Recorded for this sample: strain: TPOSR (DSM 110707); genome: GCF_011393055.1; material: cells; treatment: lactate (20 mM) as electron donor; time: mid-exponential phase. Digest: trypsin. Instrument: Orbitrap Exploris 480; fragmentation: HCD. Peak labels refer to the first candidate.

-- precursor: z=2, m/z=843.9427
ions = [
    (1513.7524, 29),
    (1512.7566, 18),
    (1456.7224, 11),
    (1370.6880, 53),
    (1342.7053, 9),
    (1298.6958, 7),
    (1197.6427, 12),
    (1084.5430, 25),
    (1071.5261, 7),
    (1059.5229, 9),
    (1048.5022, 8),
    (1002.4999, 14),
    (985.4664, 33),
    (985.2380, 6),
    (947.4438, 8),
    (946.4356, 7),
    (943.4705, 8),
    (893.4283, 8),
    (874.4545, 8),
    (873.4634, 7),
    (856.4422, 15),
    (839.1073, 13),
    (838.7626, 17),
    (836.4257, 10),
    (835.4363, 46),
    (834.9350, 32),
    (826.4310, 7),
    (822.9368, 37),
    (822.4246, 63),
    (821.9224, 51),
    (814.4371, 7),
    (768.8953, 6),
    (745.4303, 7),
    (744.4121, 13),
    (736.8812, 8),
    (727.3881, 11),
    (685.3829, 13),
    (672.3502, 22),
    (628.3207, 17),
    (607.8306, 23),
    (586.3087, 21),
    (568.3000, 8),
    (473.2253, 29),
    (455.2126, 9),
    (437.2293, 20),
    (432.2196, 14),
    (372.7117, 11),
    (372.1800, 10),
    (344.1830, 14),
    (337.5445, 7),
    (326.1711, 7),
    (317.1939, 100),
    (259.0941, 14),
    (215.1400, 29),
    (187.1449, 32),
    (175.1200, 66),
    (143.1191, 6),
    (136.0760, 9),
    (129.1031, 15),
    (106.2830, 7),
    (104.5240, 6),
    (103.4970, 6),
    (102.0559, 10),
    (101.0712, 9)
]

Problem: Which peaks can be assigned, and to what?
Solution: 175.1200 y1 +R, 317.1939 y3 +AA, 432.2196 y4 +D, 744.4121 y7 +VGR, 372.7117 y7^2, 873.4634 y8 +E, 437.2293 y8^2, 1002.4999 y9 +E, 607.8306 y11^2 +LV, 672.3502 y12^2 +E, 736.8812 y13^2 +E, 215.1400 b2 +TL, 344.1830 b3 +E, 473.2253 b4 +E, 586.3087 b5 +L, 685.3829 b6 +V, 943.4705 b8 +EE, 1370.6880 b12, 1512.7566 b14 +AA, 727.3881 y7-NH3, 856.4422 y8-NH3, 985.4664 y9-NH3, 1084.5430 y10-NH3, 1197.6427 y11-NH3, 326.1711 b3-H2O, 455.2126 b4-H2O, 568.3000 b5-H2O, 187.1449 a2, 834.9350 parent-H2O^2, 835.4363 parent-NH3^2, 259.0941 int. EE, 372.1800 int. LEE, 102.0559 immonium E, 1513.7524 b14+i

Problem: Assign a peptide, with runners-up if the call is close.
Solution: {"TLEELVEEVGRDAAR": "99%"}

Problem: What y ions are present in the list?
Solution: y1, y3, y4, y7, y8, y9, y11, y12 and y13.